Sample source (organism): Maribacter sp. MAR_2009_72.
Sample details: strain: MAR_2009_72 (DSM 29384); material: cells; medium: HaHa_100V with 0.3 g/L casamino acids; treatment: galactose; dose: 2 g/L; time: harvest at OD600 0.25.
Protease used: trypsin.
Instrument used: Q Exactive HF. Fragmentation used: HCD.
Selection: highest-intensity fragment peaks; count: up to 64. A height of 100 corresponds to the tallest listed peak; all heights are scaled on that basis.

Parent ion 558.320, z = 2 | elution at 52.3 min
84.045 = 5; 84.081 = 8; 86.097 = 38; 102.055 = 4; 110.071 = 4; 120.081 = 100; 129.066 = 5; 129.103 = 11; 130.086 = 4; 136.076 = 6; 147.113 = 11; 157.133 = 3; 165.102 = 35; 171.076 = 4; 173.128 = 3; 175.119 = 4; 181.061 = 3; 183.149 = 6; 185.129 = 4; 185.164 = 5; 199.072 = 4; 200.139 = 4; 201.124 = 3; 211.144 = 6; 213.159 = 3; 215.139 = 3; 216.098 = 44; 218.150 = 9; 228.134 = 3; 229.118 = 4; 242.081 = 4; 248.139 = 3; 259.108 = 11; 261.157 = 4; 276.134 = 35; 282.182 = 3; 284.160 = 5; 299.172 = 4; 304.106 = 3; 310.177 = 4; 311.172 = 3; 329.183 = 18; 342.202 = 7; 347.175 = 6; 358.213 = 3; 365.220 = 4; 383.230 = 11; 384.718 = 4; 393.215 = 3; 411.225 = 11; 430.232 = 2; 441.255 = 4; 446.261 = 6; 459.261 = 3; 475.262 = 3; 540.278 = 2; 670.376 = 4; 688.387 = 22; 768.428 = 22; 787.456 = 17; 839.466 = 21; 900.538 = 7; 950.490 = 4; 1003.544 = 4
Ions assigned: y1 at 147.113 | y2 at 218.150 | y4 at 446.261 | y6 at 688.387 | y7 at 787.456 | y8 at 900.538 | b2 at 216.098 | b3 at 329.183 | b6 at 670.376 | y1-H2O at 129.103 | y1-NH3 at 130.086 | y2-H2O at 200.139 | y2-NH3 at 201.124 | b2-NH3 at 199.072 | b3-H2O at 311.172 | b4-NH3 at 411.225 | int. LVE at 342.202 | Imm-E-H2O at 84.045 | Imm-K-NH3 at 84.081 | Imm-L/I at 86.097 | Imm-E at 102.055
Proposed peptides: {"TNLVEIVEAK": "high"}
Modifications: none
Molecular formula: C49H86N12O17
Monoisotopic mass: 1114.6234 Da
Bond coverage: 6 of 9
Precursor neutral mass: 1114.625 Da
Order taken from the database: T1-N2, E5-I6, V7-E8